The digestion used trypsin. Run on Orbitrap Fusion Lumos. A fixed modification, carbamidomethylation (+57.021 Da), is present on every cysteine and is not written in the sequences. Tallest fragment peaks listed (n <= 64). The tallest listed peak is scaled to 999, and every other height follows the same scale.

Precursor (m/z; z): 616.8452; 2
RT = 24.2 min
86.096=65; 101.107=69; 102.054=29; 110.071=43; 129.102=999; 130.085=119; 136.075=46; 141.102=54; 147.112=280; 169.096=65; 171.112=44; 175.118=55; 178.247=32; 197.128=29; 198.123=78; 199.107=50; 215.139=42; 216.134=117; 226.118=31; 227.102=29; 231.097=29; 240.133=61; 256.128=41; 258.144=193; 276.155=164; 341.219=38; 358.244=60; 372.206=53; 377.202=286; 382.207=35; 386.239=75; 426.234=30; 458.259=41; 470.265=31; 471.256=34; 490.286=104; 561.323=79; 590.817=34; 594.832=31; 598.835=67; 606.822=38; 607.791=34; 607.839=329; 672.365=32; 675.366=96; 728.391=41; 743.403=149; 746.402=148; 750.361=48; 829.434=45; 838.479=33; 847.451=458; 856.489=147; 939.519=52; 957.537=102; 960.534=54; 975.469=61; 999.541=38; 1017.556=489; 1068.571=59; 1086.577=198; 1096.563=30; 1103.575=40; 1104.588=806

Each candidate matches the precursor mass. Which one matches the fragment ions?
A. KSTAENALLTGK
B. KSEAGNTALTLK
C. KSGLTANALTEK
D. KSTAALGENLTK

C (KSGLTANALTEK).

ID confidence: very strong, 99%
Fragment ions: 86.096 is Imm-L/I; 101.107 is a(1); 102.054 is Imm-E; 129.102 is y(1)-H2O; 130.085 is y(1)-NH3; 147.112 is y(1); 171.112 is int. GL; 197.128 is int. LT-H2O; 198.123 is b(2)-H2O; 199.107 is b(2)-NH3; 215.139 is int. LT; 216.134 is b(2); 231.097 is int. TE; 256.128 is b(3)-NH3; 258.144 is y(2)-H2O; 276.155 is y(2); 358.244 is a(4); 372.206 is b(8)²⁺; 377.202 is y(3); 386.239 is b(4); 470.265 is b(5)-NH3; 490.286 is y(4); 561.323 is y(5); 607.839 is prec-H2O²⁺; 672.365 is b(7); 675.366 is y(6); 728.391 is y(7)-H2O; 743.403 is b(8); 746.402 is y(7); 829.434 is y(8)-H2O; 838.479 is b(9)-H2O; 847.451 is y(8); 856.489 is b(9); 939.519 is b(10)-H2O; 957.537 is b(10); 960.534 is y(9); 999.541 is y(10)-H2O; 1017.556 is y(10); 1068.571 is b(11)-H2O; 1086.577 is b(11); 1104.588 is y(11)